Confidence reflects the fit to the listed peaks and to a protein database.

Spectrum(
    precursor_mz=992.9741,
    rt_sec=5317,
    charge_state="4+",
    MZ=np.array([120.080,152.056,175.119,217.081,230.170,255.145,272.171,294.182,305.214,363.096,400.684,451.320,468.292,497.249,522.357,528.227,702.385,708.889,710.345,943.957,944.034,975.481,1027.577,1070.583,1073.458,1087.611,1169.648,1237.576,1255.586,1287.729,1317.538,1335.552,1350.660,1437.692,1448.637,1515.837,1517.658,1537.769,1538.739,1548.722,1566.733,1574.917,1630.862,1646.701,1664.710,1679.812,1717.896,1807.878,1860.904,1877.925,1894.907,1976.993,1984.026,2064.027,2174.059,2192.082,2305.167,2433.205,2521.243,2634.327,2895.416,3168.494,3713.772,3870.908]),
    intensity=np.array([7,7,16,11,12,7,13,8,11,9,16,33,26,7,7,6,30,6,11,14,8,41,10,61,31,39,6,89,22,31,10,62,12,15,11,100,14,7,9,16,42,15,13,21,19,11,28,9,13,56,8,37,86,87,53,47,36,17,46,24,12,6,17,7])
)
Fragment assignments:
175.119: y1 +R
272.171: y2 +P
468.292: y4 +PV
1087.611: y9
1287.729: y11 +TV
708.889: y12^2 +E
1515.837: y13 +V
1630.862: y14 +D
1717.896: y15 +S
1877.925: y16 +C(cam)
1976.993: y17 +V
2064.027: y18 +S
2192.082: y19 +Q
2305.167: y20 +I
2521.243: y22 +SE
2634.327: y23 +I
400.684: b4^2
1073.458: b7 +ASD
1335.552: b9 +FD
1448.637: b10 +I
1664.710: b12 +SE
255.145: y2-NH3
1070.583: y9-NH3
1169.648: y10-NH3
1860.904: y16-NH3
2174.059: y19-H2O
294.182: b3-H3PO4^2
702.385: b4-H3PO4
975.481: b7-H3PO4
528.227: b7-H2O^2
1237.576: b9-H3PO4
1317.538: b9-H2O
1350.660: b10-H3PO4
1437.692: b11-H3PO4
1517.658: b11-H2O
1566.733: b12-H3PO4
1646.701: b12-H2O
1679.812: b13-H3PO4
1807.878: b14-H3PO4
1894.907: b15-H3PO4
217.081: int(SE)
363.096: int(C(cam)SD)
120.080: Imm-F
305.214: cleaved tag
Candidates:
#1 (tmtpro)-RGS(ph)DASDFDISEIQSVC(cam)SDVETVPQTHRPVPR, probability 99%
Mods: a TMTpro tag on the N-terminus, phosphorylation on S3 and carbamidomethylation on C17
Chemical formula: C157[13C]7H264N47[15N]2O61PS
Precursor error: -0.6 ppm
Bonds covered: 18 of 31
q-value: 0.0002
Organism: Mus musculus
Neutral mass: 3967.867 Da
Order not shown by the fragments: R1-D4, A5-D7, F8-D9, S11-E12, T22-V23, P24-R28, P29-V30

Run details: The biological source of the sample is Mus musculus. enzyme=trypsin. MS used: Orbitrap Fusion Lumos.